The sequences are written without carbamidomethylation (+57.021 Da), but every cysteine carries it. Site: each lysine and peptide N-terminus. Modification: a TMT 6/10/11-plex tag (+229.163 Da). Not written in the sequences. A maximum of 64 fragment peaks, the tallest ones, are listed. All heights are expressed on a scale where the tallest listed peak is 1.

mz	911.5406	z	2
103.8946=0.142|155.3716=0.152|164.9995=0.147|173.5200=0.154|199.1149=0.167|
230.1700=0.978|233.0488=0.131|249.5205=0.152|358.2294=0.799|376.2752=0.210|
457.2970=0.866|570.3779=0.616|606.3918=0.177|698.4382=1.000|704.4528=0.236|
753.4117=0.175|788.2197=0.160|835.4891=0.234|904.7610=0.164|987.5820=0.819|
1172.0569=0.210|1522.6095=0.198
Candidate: QVLQHPWVTQK (99%)
Mods: only the fixed ones
Bonds covered: 7 of 10
Taxon: Homo sapiens
Measured neutral mass: 1821.067 Da
Residues the ladder does not order: P6-W7, V8-Q10
Fragment assignments: b4+ 698.4382, intact tag 230.1700, b2+ 457.2970, y6+ 987.5820, b1+ 358.2294, b3+ 570.3779, y4+ 704.4528, b5+ 835.4891, y1+ 376.2752

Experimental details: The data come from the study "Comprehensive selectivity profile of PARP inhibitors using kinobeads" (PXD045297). Sample origin: Homo sapiens. Kinobeads competition pull-down with PARP inhibitors (olaparib, talazoparib, niraparib) in a lysate mix of human cell lines and placenta, in a 9-point dose-response with TMT quantification. The aim is to find kinase off-targets of each inhibitor. The sample was digested using trypsin.